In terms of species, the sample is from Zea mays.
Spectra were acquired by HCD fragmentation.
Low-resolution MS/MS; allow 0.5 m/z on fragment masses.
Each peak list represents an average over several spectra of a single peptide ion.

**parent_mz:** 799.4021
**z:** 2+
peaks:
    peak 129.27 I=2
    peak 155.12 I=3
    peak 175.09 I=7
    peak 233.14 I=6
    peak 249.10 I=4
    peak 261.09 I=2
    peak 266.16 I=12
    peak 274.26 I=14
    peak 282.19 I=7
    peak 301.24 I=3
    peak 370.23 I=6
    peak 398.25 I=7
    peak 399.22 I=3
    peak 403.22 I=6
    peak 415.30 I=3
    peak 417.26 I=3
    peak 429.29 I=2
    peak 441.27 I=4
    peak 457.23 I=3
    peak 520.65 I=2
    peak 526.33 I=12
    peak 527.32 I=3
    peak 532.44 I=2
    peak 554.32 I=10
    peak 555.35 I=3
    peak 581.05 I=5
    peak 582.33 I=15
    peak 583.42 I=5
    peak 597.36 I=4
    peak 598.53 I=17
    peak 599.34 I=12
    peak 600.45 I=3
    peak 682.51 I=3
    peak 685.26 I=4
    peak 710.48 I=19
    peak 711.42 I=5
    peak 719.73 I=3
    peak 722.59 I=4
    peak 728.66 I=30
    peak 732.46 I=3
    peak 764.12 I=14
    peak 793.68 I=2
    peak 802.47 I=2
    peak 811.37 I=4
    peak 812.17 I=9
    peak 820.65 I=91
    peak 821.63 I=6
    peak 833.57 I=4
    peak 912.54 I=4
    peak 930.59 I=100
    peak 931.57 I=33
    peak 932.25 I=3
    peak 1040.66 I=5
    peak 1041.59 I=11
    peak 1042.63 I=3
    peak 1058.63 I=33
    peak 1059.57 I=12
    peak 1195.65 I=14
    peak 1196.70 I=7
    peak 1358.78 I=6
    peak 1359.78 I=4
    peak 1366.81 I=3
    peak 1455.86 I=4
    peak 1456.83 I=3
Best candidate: AAPYHQPTSLEEVR
Match confidence: secure, 99%
Other candidates: none found
Modifications: none
Elemental formula: C70H108N20O23
Calculated mass: 1596.7896 Da
Explained intensity: 51%
Bond coverage: 10 of 13
Residues the ladder does not order: Y4-H5, S9-L10
Explained peaks: 175.09 y_1 | 274.26 y_2 | 417.26 y_7^2 | 532.44 y_4 | 598.53 y_10^2 or b_11^2 | 728.66 y_12^2 | 732.46 y_6 | 764.12 y_13^2 | 833.57 y_7 | 912.54 y_8-H2O | 930.59 y_8 | 931.57 y_8 13C | 1040.66 y_9-H2O | 1041.59 y_9-NH3 | 1042.63 y_9-NH3 13C | 1058.63 y_9 | 1059.57 y_9 13C | 1195.65 y_10 or b_11 | 1358.78 y_11 | 1359.78 y_11 13C | 1455.86 y_12 | 1456.83 y_12 13C